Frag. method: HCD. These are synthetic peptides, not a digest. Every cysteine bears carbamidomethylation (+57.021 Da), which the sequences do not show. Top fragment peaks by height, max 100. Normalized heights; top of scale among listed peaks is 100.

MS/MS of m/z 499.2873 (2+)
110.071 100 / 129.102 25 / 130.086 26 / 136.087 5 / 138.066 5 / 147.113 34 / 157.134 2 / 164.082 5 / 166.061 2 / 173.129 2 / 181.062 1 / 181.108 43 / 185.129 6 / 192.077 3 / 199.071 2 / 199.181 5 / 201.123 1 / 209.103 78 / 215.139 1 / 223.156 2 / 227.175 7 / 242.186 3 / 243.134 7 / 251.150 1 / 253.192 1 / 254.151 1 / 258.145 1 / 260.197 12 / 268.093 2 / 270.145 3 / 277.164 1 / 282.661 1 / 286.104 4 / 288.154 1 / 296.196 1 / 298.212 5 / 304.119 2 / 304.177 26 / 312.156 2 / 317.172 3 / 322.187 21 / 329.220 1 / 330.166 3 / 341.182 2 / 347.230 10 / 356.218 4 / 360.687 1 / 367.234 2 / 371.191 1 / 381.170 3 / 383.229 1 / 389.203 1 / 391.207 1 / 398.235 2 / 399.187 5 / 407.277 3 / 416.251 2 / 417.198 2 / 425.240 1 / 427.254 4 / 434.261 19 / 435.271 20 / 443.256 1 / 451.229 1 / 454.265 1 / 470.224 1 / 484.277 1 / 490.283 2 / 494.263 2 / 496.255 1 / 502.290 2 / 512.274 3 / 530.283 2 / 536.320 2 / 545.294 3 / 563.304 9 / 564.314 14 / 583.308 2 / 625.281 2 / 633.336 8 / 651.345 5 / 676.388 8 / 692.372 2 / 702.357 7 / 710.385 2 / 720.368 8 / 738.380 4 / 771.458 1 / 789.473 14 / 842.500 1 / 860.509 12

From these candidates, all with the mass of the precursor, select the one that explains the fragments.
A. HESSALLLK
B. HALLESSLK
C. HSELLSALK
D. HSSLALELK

Which one? B, HALLESSLK.

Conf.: 99%
Peaks accounted for:
110.071  H immonium
129.102  y1-H2O
130.086  y1-NH3
147.113  y1
157.134  int. AL-CO
173.129  int. SL-CO
181.108  a2
185.129  int. AL
199.181  int. LL-CO
201.123  int. SL
209.103  b2
215.139  int. LE-CO
227.175  int. LL
242.186  y2-H2O
243.134  int. LE
260.197  y2
270.145  int. SSL-H2O
282.661  b5++
288.154  int. SSL
298.212  int. ALL
304.177  b3-H2O
312.156  int. LES-H2O
317.172  b6-H2O++
322.187  b3
329.220  y3-H2O
330.166  int. LES
347.230  y3
356.218  int. LLE
360.687  b7-H2O++
407.277  a4
416.251  y4-H2O
417.198  int. LESS
427.254  int. ALLE
434.261  y4
435.271  b4
490.283  precursor-H2O++
536.320  a5
545.294  y5-H2O
563.304  y5
564.314  b5
633.336  b6-H2O
651.345  b6
676.388  y6
710.385  a7
720.368  b7-H2O
738.380  b7
771.458  y7-H2O
789.473  y7
842.500  y8-H2O
860.509  y8